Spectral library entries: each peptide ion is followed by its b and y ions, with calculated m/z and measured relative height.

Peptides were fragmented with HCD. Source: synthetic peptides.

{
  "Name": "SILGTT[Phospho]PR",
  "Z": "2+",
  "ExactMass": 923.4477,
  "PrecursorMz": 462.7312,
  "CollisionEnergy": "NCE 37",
  "peakList": [[175.119, 61, "y1"], [201.123, 30, "b2"], [272.172, 100, "y2"], [611.255, 17, "y5"], [724.339, 12, "y6"]]
}

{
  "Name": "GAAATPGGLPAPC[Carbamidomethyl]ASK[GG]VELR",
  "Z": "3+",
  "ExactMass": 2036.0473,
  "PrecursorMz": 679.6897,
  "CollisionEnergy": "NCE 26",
  "peakList": [[129.066, 1, "b2"], [200.103, 7, "b3"], [271.140, 6, "b4"], [288.203, 2, "y2"], [372.188, 15, "b5"], [516.314, 2, "y4"], [587.306, 19, "y9²⁺"], [622.824, 1, "y10²⁺"], [671.351, 18, "y11²⁺"], [727.893, 2, "y12²⁺"], [756.404, 2, "y13²⁺"], [784.914, 3, "y14²⁺"], [833.441, 100, "y15²⁺"], [845.484, 3, "y6"], [864.457, 1, "b11"], [883.965, 15, "y16²⁺"], [916.521, 3, "y7"], [919.483, 2, "y17²⁺"], [1076.552, 1, "y8"], [1173.604, 11, "y9"], [1244.642, 1, "y10"], [1341.694, 12, "y11"]]
}

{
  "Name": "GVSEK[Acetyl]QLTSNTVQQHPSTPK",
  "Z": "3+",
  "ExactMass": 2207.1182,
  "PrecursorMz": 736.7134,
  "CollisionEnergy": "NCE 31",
  "peakList": [[147.113, 9, "y1"], [157.097, 32, "b2"], [244.129, 17, "b3"], [244.166, 49, "y2"], [511.275, 8, "y9²⁺"], [529.298, 100, "y5"], [543.277, 6, "b5"], [618.820, 5, "y11²⁺"], [662.336, 32, "y12²⁺"], [666.357, 32, "y6"], [712.860, 80, "y13²⁺"], [769.402, 65, "y14²⁺"], [794.416, 22, "y7"], [833.431, 32, "y15²⁺"], [918.484, 35, "y16²⁺"], [922.474, 52, "y8"], [1021.543, 30, "y9"], [1026.521, 22, "y18²⁺"], [1122.590, 21, "y10"], [1236.633, 8, "y11"], [1323.665, 20, "y12"], [1424.713, 21, "y13"], [1537.797, 16, "y14"]]
}

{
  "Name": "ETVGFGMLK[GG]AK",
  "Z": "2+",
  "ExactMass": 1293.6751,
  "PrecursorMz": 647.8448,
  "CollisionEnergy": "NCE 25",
  "peakList": [[147.113, 11, "y1"], [218.150, 13, "y2"], [231.098, 15, "b2"], [330.166, 5, "b3"], [387.187, 8, "b4"], [454.755, 7, "y7²⁺"], [460.288, 16, "y3"], [483.265, 11, "y8²⁺"], [532.800, 37, "y9²⁺"], [534.256, 7, "b5"], [573.372, 19, "y4"], [583.324, 6, "y10²⁺"], [704.412, 12, "y5"], [722.318, 2, "b7"], [761.434, 100, "y6"], [908.502, 29, "y7"], [965.524, 81, "y8"], [1064.592, 21, "y9"], [1077.540, 3, "b9"], [1148.577, 3, "b10"]]
}